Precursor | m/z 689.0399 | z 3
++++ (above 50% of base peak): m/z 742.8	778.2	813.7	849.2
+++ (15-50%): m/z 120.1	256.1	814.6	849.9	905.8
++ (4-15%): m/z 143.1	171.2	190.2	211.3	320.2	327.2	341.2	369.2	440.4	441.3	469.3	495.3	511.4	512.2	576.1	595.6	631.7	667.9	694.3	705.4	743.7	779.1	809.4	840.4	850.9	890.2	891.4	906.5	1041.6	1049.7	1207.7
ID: AAILAAAPGAEEIGDRAEAIR
Confidence: 0.90
Alternatives: none found
Modified residues: none; Elemental formula: C88H149N27O30; Error: +0.7 ppm; Intensity explained: 60%; Bonds covered: 7 of 20; Organism: Methylorubrum extorquens; Residues the ladder does not order: G9-R21
Ion assignments:
m/z 742.8: y14(2+)
m/z 813.7: y16(2+)
m/z 849.2: y17(2+)
m/z 778.2: y15(2+)
m/z 905.8: y18(2+)
m/z 256.1: b3
m/z 143.1: b2
m/z 511.4: b6
m/z 341.2: y3-H2O or a4
m/z 495.3: y14(3+)
m/z 440.4: b5
m/z 694.3: y13(2+)
m/z 369.2: b4

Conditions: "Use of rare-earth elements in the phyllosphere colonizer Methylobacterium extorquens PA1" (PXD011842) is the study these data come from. The origin of the sample is Methylorubrum extorquens PA1. Experimental condition: strain: PA1; material: bacterial cells. Peptides were generated by digestion with trypsin. Acquisition details: instrument Orbitrap Fusion, fragmentation HCD. Expect fragment mass errors of up to 0.5 m/z.